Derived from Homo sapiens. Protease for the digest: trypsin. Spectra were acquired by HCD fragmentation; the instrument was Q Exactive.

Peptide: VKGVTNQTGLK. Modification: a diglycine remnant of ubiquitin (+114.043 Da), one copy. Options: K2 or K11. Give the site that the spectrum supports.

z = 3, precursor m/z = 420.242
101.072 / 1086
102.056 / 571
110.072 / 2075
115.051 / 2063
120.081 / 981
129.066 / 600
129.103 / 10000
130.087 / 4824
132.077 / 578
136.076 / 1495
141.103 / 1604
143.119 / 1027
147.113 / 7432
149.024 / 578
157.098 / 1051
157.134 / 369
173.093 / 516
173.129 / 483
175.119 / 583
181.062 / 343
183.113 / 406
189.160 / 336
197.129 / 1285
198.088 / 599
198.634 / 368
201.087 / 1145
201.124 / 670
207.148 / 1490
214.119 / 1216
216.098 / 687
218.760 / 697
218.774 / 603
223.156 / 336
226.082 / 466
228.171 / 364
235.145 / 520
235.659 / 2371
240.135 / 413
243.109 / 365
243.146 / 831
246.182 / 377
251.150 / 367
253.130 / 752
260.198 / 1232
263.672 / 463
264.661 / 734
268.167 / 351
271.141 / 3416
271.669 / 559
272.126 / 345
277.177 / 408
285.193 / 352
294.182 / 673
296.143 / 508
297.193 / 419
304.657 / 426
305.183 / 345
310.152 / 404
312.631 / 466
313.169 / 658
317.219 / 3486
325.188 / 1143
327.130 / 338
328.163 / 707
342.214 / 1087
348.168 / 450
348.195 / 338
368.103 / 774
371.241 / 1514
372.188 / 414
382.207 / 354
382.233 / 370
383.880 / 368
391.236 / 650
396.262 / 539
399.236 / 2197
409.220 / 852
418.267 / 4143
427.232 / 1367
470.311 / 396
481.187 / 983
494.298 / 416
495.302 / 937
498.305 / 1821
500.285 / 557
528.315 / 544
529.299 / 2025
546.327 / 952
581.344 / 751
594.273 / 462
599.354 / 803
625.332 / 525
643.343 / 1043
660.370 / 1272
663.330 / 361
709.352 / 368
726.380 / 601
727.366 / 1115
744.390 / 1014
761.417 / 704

Putting the modification on K2 matches y1 at 147.113, y3 at 317.219 and y4 at 418.267; putting it on K11 does not. Site assignment: K2 (VK[GG]GVTNQTGLK).

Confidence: secure, 99%
Marked peaks:
- imm Q, 101.072
- y1-H2O, 129.103
- y1-NH3, 130.087
- y1, 147.113
- y4-NH3(2+), 201.124
- y2, 260.198
- y5-H2O(2+), 264.661
- y3, 317.219
- b2-NH3, 325.188
- b2, 342.214
- b6-H2O(2+), 348.195
- a3, 371.241
- internal GVTN, 372.188
- b3-NH3, 382.207
- b3, 399.236
- y4, 418.267
- a4, 470.311
- b4, 498.305
- internal K[GG]GVT, 500.285
- y5-H2O, 528.315
- y5-NH3, 529.299
- y5, 546.327
- b5-H2O, 581.344
- b5, 599.354
- y6-NH3, 643.343
- y6, 660.370
- y7-NH3, 744.390
- y7, 761.417